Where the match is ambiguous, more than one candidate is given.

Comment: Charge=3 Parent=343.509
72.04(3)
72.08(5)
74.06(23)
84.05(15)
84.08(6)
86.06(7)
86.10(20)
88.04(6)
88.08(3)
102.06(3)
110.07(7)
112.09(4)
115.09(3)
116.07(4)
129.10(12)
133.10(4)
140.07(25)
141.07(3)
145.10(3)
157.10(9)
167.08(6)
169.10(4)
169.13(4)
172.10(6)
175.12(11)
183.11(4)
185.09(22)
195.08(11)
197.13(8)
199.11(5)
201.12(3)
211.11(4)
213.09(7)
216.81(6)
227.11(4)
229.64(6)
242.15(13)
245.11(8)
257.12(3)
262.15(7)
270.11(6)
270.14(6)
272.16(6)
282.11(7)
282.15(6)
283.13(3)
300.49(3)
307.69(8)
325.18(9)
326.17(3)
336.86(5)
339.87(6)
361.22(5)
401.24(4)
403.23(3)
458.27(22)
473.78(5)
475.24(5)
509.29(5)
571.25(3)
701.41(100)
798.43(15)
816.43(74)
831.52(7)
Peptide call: [Gln->pyro-Glu]-QTDRSSPVR - very low; [Gln->pyro-Glu]-QTDSRSPVR - very low
Matched peaks (first sequence): 701.41 -> y6, 816.43 -> y7, 74.06 -> imm(T), 185.09 -> a2, 458.27 -> y4, 84.05 -> a1, 798.43 -> y7-H2O, 175.12 -> y1, 195.08 -> b2-H2O, 197.13 -> int. PV, 213.09 -> b2, 88.04 -> imm(D), 229.64 -> y4²⁺, 72.08 -> imm(V), 112.09 -> imm(R-NH3), 169.13 -> int. PV-CO, 571.25 -> b5

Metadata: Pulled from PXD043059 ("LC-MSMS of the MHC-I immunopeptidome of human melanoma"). Organism of origin: Homo sapiens. Recorded for this sample: extract: MHC class I immunoprecipitated peptides. Prep note: protease digestion skipped. The instrument in this experiment was orbitrap.